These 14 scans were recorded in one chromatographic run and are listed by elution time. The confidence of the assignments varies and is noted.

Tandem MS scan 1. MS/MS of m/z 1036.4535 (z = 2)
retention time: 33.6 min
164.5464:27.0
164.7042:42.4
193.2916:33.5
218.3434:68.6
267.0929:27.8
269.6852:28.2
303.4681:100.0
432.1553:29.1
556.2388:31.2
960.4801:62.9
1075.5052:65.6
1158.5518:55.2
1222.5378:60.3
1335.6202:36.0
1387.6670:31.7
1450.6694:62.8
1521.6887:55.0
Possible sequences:
- GSM(ox)GTTADIM(ox)DSNQNASLAR (high, 90%)
Chemical formula: C79H134N26O35S2 | Backbone bonds with an ion: 5 of 19
Fragment matches: 1075.5052 is y10, 960.4801 is y9, 1222.5378 is y11, 1521.6887 is y14, 1335.6202 is y12, 432.1553 is b5-H2O

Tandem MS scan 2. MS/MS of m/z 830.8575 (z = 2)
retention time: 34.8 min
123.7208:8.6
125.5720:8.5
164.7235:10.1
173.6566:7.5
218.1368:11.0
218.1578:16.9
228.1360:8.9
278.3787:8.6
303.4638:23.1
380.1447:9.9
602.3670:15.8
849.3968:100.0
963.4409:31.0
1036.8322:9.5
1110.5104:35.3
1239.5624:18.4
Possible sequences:
- GNSYEFNPTSSESNK (high, 90%)
Chemical formula: C69H101N19O29 | Backbone bonds with an ion: 4 of 14
Fragment matches: 849.3968 is y8, 1110.5104 is y10, 963.4409 is y9, 1239.5624 is y11, 380.1447 is internal-SYE

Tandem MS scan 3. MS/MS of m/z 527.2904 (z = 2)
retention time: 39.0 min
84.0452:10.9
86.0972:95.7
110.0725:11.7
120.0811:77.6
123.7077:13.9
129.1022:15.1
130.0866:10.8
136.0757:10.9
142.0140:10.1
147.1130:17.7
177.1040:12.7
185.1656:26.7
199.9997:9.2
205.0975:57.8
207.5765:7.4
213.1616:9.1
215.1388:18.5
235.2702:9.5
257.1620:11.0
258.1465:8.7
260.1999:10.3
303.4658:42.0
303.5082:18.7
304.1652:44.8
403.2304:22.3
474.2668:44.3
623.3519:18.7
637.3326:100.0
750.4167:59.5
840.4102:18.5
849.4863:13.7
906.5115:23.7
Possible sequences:
- FGVIYAGAQK (very high, 99%)
Chemical formula: C50H76N12O13 | Backbone bonds with an ion: 7 of 9
Fragment matches: 637.3326 is y6, 86.0972 is immonium L/I, 120.0811 is immonium F, 750.4167 is y7, 205.0975 is b2, 304.1652 is b3, 474.2668 is y5, 185.1656 is internal-VI-CO, 906.5115 is y9, 403.2304 is y4, 147.1130 is y1, 129.1022 is y1-H2O, 849.4863 is y8, 177.1040 is a2, 257.1620 is y2-H2O, 84.0452 is immonium Q-NH3, 136.0757 is immonium Y, 130.0866 is y1-NH3, 213.1616 is internal-VI, 258.1465 is y2-NH3

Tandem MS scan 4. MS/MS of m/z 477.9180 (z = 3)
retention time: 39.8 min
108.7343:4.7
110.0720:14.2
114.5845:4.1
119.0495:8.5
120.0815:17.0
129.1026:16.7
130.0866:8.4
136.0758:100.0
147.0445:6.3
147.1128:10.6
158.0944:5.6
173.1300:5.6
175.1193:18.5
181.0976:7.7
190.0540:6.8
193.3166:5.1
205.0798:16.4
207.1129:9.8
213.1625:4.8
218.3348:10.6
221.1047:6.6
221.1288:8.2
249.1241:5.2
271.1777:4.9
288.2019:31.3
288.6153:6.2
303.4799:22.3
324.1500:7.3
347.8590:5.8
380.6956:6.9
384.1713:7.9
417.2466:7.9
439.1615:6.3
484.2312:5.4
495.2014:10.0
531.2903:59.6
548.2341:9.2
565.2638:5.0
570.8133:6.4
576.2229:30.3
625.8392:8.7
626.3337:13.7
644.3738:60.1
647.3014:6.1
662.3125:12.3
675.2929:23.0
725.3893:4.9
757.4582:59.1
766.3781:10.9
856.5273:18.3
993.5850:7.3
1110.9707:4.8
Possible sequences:
- YQM(ox)HVLLNELR (very high, 99%)
Chemical formula: C63H102N18O18S | Backbone bonds with an ion: 9 of 10
Fragment matches: 136.0758 is immonium Y, 644.3738 is y5, 531.2903 is y4, 757.4582 is y6, 288.2019 is y2, 576.2229 is b4, 675.2929 is b5, 175.1193 is y1, 856.5273 is y7, 110.0720 is immonium H, 626.3337 is y10-NH3^2, 625.8392 is y10-H2O^2, 417.2466 is y3, 384.1713 is internal-M(ox)HV, 993.5850 is y8, 570.8133 is y9^2, 439.1615 is b3, 288.6153 is b4^2, 647.3014 is a5, 158.0944 is y1-NH3, 271.1777 is y2-NH3

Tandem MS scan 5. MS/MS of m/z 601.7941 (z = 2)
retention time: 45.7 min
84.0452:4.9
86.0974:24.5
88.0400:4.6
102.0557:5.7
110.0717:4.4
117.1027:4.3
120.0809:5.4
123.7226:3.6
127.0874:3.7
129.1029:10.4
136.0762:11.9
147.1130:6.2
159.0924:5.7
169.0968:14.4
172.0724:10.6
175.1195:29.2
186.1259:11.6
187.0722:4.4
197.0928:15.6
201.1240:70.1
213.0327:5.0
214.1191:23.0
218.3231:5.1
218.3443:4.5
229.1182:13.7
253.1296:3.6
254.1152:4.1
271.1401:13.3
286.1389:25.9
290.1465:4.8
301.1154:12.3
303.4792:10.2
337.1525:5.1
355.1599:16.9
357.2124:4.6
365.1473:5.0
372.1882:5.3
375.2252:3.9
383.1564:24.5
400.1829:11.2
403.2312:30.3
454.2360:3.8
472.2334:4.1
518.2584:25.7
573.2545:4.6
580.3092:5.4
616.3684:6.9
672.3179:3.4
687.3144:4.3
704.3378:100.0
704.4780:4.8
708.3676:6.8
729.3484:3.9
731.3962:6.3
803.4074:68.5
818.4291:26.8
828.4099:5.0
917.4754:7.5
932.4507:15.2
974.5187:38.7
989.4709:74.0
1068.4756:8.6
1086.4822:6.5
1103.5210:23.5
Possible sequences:
- VNGEVWDLDR (very high, 99%)
Chemical formula: C52H79N15O18 | Backbone bonds with an ion: 9 of 9
Fragment matches: 704.3378 is y5, 989.4709 is y8, 201.1240 is internal-EV-CO, 803.4074 is y6, 403.2312 is y3, 175.1195 is y1, 286.1389 is internal-GEV, 518.2584 is y4, 86.0974 is immonium L/I, 383.1564 is b4-NH3, 1103.5210 is y9, 214.1191 is b2, 197.0928 is b2-NH3, 932.4507 is y7, 229.1182 is internal-EV, 271.1401 is b3, 301.1154 is internal-NGE, 186.1259 is a2, 400.1829 is b4, 172.0724 is internal-NG, 1086.4822 is y9-NH3, 159.0924 is immonium W, 102.0557 is immonium E, 372.1882 is a4, 84.0452 is immonium E-H2O, 290.1465 is y2, 88.0400 is immonium D, 187.0722 is internal-GE, 687.3144 is y5-NH3, 254.1152 is b3-NH3, 253.1296 is b3-H2O

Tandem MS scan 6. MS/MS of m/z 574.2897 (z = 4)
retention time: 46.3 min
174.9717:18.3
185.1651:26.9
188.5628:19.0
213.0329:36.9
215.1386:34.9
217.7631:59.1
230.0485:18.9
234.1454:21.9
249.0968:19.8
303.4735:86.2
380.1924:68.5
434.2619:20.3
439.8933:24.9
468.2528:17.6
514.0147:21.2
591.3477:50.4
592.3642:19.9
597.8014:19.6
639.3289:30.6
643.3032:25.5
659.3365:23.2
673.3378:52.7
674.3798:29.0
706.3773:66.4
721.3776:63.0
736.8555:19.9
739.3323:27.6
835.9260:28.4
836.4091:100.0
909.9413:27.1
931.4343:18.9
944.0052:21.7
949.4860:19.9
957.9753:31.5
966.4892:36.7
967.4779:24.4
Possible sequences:
- LEHPFDALREHLDGTEVTSK (high, 90%)
Chemical formula: C100H156N28O34 | Backbone bonds with an ion: 8 of 19
Fragment matches: 836.4091 is y8, 380.1924 is b3, 721.3776 is y7, 673.3378 is b11^2, 215.1386 is a2, 957.9753 is y17^2, 835.9260 is y15^2, 739.3323 is b6, 234.1454 is y2, 434.2619 is y4, 949.4860 is y9

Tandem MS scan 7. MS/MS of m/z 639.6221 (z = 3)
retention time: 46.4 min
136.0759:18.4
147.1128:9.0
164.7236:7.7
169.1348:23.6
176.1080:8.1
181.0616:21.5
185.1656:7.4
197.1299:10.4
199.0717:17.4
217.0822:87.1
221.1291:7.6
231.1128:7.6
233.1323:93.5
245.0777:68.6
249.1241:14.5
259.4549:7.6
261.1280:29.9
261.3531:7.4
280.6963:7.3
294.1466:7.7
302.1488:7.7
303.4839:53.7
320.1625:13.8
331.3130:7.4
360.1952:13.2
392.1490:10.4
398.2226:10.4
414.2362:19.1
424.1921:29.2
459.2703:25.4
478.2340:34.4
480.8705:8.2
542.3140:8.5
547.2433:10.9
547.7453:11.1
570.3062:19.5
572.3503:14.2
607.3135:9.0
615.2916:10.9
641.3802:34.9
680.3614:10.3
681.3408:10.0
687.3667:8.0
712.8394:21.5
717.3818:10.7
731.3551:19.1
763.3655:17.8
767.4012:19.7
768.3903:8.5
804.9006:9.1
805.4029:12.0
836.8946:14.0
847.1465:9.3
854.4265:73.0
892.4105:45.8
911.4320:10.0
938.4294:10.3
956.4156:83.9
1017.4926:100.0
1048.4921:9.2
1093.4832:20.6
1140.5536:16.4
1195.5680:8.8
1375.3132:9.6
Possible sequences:
- DEFTAFLHPEDHPSM(ox)K (very high, 99%)
Chemical formula: C85H121N21O28S | Backbone bonds with an ion: 9 of 15
Fragment matches: 217.0822 is a2, 956.4156 is y8, 245.0777 is b2, 892.4105 is y15-H2O^2, 478.2340 is y4, 712.8394 is y12^2, 1093.4832 is y9, 414.2362 is y4-CH4SO, 763.3655 is y13^2, 836.8946 is y14^2, 320.1625 is internal-FTA, 805.4029 is y14-CH4SO^2 isotope, 547.7453 is y9^2 isotope, 547.2433 is y9^2, 615.2916 is y5, 392.1490 is b3, 398.2226 is internal-FLH, 804.9006 is y14-CH4SO^2, 147.1128 is y1, 302.1488 is internal-FTA-H2O, 294.1466 is y2
Looks chimeric with: M(ox)LYSSSFDALK/2 at m/z 639.31, with 261.1280 is b2, 424.1921 is b3, 680.3614 is y6, 854.4265 is y8, 1017.4926 is y9

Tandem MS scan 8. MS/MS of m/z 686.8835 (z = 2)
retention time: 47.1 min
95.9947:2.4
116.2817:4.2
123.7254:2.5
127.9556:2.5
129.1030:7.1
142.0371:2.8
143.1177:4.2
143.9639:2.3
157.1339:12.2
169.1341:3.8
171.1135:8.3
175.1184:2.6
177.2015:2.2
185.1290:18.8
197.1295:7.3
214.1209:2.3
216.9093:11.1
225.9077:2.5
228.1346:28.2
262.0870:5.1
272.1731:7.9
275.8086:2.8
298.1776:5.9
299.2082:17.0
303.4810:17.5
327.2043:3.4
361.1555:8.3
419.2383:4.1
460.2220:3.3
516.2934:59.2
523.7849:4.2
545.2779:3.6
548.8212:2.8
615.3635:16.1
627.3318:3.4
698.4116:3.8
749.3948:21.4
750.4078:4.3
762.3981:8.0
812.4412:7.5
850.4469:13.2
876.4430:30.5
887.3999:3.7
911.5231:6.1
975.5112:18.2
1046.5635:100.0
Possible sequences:
- VAGVPVTPGSYLGR (high, 90%)
Chemical formula: C62H101N17O18 | Backbone bonds with an ion: 6 of 13
Fragment matches: 1046.5635 is y10, 228.1346 is b3, 749.3948 is y7, 299.2082 is a4, 850.4469 is y8, 171.1135 is b2, 298.1776 is internal-PVT, 143.1177 is a2, 523.7849 is y10^2, 327.2043 is b4, 175.1184 is y1

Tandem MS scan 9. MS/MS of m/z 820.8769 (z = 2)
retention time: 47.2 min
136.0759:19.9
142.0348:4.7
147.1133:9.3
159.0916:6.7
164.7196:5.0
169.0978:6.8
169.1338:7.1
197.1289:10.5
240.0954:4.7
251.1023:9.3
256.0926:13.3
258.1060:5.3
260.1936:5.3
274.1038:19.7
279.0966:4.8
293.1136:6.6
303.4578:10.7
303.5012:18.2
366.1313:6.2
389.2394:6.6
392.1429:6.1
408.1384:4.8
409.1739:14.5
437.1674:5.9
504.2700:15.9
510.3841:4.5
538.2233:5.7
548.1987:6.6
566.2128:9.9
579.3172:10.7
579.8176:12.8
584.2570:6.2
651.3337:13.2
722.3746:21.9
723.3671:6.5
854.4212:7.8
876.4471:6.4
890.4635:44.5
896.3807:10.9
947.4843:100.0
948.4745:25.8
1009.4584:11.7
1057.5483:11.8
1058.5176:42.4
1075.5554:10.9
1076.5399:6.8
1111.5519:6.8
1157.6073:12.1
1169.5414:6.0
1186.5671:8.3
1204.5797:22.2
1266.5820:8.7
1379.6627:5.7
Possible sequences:
- ASDYEQGPAAFDELK (very high, 99%)
Chemical formula: C72H105N17O27 | Backbone bonds with an ion: 11 of 14
Fragment matches: 947.4843 is y9, 890.4635 is y8, 1058.5176 is y10-NH3, 1204.5797 is y11, 722.3746 is y6, 136.0759 is immonium Y, 274.1038 is b3, 504.2700 is y4, 409.1739 is a4, 256.0926 is b3-H2O, 651.3337 is y5, 1075.5554 is y10, 566.2128 is b5, 251.1023 is internal-DY-CO, 147.1133 is y1, 1186.5671 is y11-H2O, 169.0978 is internal-PA, 548.1987 is b5-H2O, 293.1136 is internal-YE, 389.2394 is y3, 366.1313 is internal-SDY, 392.1429 is internal-FDE, 437.1674 is b4, 260.1936 is y2, 408.1384 is internal-DYE, 279.0966 is internal-DY

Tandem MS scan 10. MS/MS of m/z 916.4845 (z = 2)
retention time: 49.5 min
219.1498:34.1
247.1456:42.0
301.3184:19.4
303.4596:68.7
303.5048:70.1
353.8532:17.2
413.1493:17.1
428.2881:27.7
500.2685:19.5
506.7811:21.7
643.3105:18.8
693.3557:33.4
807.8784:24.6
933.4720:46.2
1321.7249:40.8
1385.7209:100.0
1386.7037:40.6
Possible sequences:
- FVVTPGNALGM(ox)TGPVVEK (low, 60%)
Fragment matches: 1385.7209 is y14, 933.4720 is y9, 247.1456 is b2, 219.1498 is a2, 693.3557 is y14^2

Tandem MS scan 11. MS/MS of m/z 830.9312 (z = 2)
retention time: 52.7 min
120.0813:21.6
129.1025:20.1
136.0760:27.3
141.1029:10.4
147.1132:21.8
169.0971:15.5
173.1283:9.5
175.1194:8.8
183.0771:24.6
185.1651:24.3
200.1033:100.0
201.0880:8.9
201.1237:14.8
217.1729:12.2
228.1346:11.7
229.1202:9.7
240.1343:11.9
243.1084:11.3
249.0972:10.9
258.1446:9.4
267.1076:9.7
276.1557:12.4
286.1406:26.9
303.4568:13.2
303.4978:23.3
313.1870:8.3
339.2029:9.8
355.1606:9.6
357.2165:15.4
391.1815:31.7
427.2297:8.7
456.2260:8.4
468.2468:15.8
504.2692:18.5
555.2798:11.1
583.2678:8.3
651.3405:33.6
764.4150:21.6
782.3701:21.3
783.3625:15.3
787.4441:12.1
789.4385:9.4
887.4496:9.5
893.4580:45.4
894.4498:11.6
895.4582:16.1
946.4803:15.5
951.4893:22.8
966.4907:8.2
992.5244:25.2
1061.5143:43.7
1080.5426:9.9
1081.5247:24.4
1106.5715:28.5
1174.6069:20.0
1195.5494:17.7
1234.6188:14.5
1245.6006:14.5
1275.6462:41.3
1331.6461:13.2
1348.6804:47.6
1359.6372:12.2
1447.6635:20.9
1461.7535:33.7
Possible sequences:
- AQINQNVELFIDEK (very high, 99%)
Chemical formula: C73H117N19O25 | Backbone bonds with an ion: 12 of 13
Fragment matches: 200.1033 is b2, 1348.6804 is y11, 893.4580 is y7, 1461.7535 is y12, 651.3405 is y5, 391.1815 is y3, 1106.5715 is y9, 992.5244 is y8, 183.0771 is b2-NH3, 147.1132 is y1, 120.0813 is immonium F, 764.4150 is y6, 129.1025 is y1-H2O, 504.2692 is y4, 201.1237 is internal-VE-CO, 1234.6188 is y10, 1331.6461 is y11-NH3, 276.1557 is y2, 228.1346 is internal-IN, 243.1084 is internal-NQ, 555.2798 is b5, 229.1202 is internal-VE, 258.1446 is y2-H2O, 427.2297 is b4, 313.1870 is b3

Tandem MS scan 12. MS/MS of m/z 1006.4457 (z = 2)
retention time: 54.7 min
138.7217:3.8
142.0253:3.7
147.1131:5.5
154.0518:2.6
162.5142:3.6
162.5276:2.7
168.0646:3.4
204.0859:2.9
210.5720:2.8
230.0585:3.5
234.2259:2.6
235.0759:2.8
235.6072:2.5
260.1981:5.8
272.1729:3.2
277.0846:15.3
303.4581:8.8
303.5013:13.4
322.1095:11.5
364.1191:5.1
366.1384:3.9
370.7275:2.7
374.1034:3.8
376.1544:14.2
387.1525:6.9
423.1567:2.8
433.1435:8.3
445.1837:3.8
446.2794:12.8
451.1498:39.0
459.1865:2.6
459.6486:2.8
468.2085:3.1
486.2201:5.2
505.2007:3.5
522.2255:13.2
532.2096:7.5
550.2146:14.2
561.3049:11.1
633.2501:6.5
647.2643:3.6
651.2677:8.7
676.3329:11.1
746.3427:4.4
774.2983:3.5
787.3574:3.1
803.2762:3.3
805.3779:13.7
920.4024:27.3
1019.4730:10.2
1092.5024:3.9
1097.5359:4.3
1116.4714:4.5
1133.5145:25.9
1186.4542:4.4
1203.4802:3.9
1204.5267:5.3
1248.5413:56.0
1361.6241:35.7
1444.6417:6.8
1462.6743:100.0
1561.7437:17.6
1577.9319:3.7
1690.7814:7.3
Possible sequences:
- SSM(ox)EVTLDNVDEDDWIK (very high, 99%)
Chemical formula: C84H130N20O35S | Backbone bonds with an ion: 14 of 16
Fragment matches: 1462.6743 is y12, 1248.5413 is y10, 451.1498 is b4, 1361.6241 is y11, 920.4024 is y7, 1133.5145 is y9, 1561.7437 is y13, 277.0846 is internal-M(ox)E, 376.1544 is internal-M(ox)EV, 550.2146 is b5, 805.3779 is y6, 522.2255 is a5, 446.2794 is y3, 322.1095 is b3, 561.3049 is y4, 676.3329 is y5, 1019.4730 is y8, 651.2677 is b6, 433.1435 is b4-H2O, 532.2096 is b5-H2O, 1690.7814 is y14, 387.1525 is b4-CH4SO, 260.1981 is y2, 147.1131 is y1, 486.2201 is b5-CH4SO, 364.1191 is internal-SM(ox)E, 746.3427 is b7-H2O, 787.3574 is y6-H2O, 423.1567 is a4, 235.0759 is internal-SM(ox)

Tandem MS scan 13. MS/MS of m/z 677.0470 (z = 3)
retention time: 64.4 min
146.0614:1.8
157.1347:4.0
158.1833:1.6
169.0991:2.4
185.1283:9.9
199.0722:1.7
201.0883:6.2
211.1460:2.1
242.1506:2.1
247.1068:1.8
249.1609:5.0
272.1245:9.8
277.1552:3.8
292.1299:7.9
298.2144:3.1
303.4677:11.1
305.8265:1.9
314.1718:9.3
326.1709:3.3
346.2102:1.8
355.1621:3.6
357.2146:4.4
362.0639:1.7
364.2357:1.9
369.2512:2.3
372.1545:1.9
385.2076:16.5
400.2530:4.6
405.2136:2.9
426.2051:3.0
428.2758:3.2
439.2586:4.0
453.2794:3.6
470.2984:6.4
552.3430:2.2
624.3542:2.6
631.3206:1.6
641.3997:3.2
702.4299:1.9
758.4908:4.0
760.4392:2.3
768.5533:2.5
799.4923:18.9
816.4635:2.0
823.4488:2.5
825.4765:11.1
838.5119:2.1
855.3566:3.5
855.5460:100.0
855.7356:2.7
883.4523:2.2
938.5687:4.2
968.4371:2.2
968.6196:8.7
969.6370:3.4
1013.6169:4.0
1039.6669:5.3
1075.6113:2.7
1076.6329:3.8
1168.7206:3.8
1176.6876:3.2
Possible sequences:
- IYYALTQYTLPLDLITK (high, 90%)
Chemical formula: C98H153N19O27 | Backbone bonds with an ion: 5 of 16
Fragment matches: 799.4923 is y7, 249.1609 is a2, 400.2530 is y7^2, 1013.6169 is y9, 277.1552 is b2, 1176.6876 is y10, 702.4299 is y6

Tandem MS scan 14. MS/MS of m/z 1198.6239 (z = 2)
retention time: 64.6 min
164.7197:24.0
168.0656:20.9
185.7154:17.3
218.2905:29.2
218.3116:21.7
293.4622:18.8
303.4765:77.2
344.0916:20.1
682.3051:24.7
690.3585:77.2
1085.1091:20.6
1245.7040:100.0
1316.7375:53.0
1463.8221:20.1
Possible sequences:
- TAFSPDSLNFAPFVLVPSSFPR (low, 60%)
Fragment matches: 1245.7040 is y11, 690.3585 is y6, 1316.7375 is y12, 1463.8221 is y13

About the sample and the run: The sample was sourced from Drosophila melanogaster. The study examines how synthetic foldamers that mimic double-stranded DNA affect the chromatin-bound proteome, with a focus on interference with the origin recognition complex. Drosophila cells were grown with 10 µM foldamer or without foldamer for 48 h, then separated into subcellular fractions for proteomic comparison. The protein sample was treated with trypsin for digestion. Tandem mass spectra were obtained on Q Exactive HF by means of HCD fragmentation.